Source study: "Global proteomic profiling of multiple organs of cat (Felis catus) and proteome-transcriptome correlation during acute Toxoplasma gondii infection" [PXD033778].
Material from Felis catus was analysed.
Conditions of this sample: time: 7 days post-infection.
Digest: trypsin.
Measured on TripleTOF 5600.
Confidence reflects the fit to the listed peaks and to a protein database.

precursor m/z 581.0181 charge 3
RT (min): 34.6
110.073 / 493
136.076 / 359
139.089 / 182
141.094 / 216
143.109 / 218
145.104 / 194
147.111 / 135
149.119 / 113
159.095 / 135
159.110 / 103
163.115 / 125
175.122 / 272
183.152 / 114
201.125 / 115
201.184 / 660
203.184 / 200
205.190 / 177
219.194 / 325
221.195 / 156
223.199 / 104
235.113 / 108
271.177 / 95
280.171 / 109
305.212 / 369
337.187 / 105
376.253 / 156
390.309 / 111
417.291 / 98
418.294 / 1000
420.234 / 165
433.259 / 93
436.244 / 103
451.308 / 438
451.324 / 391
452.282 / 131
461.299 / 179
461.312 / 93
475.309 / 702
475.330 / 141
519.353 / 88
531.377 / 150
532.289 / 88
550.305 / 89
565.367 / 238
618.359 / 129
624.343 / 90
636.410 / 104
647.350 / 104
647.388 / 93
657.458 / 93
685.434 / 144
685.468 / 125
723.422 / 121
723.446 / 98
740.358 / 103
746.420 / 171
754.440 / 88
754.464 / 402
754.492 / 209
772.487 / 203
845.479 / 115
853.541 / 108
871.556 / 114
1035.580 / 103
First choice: [+304.2054]-LGPLSVFSANK[+304.2054] [confident, 99%]
PTMs: an iTRAQ 8-plex tag on the N-terminus and an iTRAQ 8-plex tag on K11; Molecular formula: C66[13C]14H133N19[15N]2O21; Calculated mass: 1740.0395 Da; Precursor mass error: -4.0 ppm; Backbone bonds with an ion: 9 of 10; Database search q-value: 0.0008; Taxon: Felis catus; Neutral mass: 1740.032 Da
Fragment matches: 418.294 b1, 475.309 b2, 754.464 b5-H2O, 451.324 y1, 305.212 whole tag, 565.367 y2, 772.487 b5, 685.468 b4, 723.422 y4, 871.556 b6, 390.309 a1, 853.541 b6-H2O, 636.410 y3, 657.458 a4